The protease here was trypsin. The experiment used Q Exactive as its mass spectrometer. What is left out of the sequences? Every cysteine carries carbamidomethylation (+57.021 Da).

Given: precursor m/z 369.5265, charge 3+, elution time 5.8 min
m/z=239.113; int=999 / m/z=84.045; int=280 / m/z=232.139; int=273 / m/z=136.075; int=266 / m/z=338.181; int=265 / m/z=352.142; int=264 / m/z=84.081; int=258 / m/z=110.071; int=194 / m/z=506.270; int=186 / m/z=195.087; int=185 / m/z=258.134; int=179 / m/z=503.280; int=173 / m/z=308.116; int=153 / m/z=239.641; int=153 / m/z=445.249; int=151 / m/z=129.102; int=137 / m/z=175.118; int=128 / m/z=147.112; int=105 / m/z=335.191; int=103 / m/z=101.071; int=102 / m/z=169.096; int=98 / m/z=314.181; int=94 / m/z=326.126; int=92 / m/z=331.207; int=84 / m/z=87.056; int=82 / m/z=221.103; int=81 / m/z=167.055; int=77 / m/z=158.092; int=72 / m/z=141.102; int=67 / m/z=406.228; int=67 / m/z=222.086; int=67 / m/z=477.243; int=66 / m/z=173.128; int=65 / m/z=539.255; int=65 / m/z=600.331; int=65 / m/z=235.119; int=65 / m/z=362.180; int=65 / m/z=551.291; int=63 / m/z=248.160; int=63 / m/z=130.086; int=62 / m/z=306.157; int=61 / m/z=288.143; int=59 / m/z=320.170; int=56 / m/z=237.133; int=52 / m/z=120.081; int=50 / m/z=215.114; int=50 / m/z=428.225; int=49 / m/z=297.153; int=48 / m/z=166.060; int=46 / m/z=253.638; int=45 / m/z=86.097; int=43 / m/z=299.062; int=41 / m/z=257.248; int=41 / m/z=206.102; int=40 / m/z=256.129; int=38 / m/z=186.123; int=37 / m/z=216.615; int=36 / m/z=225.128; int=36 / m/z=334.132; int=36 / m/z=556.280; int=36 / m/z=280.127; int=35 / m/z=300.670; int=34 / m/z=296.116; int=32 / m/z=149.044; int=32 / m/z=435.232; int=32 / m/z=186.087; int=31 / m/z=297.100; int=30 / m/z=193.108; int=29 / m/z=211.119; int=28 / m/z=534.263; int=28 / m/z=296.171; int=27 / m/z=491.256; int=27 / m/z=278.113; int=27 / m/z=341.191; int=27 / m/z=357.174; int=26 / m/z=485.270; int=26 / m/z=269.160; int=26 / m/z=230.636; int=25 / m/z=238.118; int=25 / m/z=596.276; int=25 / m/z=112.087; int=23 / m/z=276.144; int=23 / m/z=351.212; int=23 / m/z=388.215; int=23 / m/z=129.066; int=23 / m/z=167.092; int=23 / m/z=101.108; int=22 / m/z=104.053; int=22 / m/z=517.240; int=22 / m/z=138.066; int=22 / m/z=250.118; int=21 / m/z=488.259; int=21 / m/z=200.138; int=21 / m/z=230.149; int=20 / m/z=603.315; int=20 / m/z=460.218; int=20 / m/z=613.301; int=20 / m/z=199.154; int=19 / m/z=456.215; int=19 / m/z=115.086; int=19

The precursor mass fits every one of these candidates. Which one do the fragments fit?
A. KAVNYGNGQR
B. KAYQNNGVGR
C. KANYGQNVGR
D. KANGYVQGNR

Option C, KANYGQNVGR. b and y ions matched in the spectrum: 2 for A, 5 for B, 8 for C and 4 for D.

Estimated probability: 99%
Explained peaks:
ion	m/z
immonium Q-NH3	84.045
immonium K-NH3	84.081
immonium N	87.056
immonium Q	101.071
a(1)	101.108
immonium R-NH3	112.087
immonium Y	136.075
y(1)-NH3	158.092
y(1)	175.118
b(2)	200.138
y(2)-NH3	215.114
y(2)	232.139
b(3)-H2O	296.171
b(3)-NH3	297.153
b(3)	314.181
y(3)	331.207
y(4)-NH3	428.225
y(4)	445.249
b(4)-NH3	460.218
b(4)	477.243
b(5)-NH3	517.240
b(5)	534.263
y(5)-NH3	556.280
y(6)-NH3	613.301
Likely interfering peptide: TVHPAPPASTK (3+, m/z 369.20): y(1) 147.112, y(2) 248.160, y(3) 335.191, b(3) 338.181, y(4) 406.228, b(4) 435.232, y(5) 503.280, b(5) 506.270, y(6) 600.331